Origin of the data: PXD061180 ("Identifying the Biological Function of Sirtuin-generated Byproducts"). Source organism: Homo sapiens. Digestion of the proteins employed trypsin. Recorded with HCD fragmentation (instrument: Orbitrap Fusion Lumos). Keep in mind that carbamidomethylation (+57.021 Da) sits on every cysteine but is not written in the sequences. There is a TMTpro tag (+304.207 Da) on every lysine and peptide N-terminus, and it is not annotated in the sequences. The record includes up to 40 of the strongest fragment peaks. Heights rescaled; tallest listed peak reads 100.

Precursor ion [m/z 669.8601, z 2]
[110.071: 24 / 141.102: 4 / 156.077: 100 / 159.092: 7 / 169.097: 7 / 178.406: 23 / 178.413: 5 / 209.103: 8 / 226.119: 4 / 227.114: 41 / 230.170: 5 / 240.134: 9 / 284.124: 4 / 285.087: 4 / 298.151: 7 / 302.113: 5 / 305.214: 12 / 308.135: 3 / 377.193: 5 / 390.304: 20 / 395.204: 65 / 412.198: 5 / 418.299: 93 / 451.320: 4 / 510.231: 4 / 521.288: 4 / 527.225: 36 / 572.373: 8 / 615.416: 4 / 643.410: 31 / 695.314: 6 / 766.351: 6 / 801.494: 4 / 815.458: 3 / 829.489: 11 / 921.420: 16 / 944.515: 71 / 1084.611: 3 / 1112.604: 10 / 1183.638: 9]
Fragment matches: 156.077: y1 +H; 227.114: y2 +A; 298.151: y3 +A; 395.204: y4 +P; 510.231: y5 +D; 921.420: y9; 418.299: b1 +L; 572.373: b3 +PG; 643.410: b4 +A; 829.489: b5 +W; 944.515: b6 +D; 1112.604: b8 +PA; 1183.638: b9 +A; 209.103: y2-H2O; 377.193: y4-H2O; 390.304: a1; 615.416: a4; 801.494: a5; 1084.611: a8; 141.102: int PA-CO; 169.097: int PA; 226.119: int PGA; 240.134: int PAA; 284.124: int DPA; 302.113: int WD; 412.198: int PGAW; 527.225: int PGAWD; 110.071: imm. H; 159.092: imm. W; 305.214: intact tag
Rank 1: LPGAWDPAAH
How sure: very high
Other possibilities: n/a
PTMs: only the fixed ones | Chemical formula: C56[13C]7H92N14[15N]2O16 | Calculated monoisotopic mass: 1337.7053 Da | Bonds covered: 8 of 9 | Taxon: Homo sapiens | Peptide ends: one end was not made by the enzyme | Residues whose order the peaks leave open: P2-G3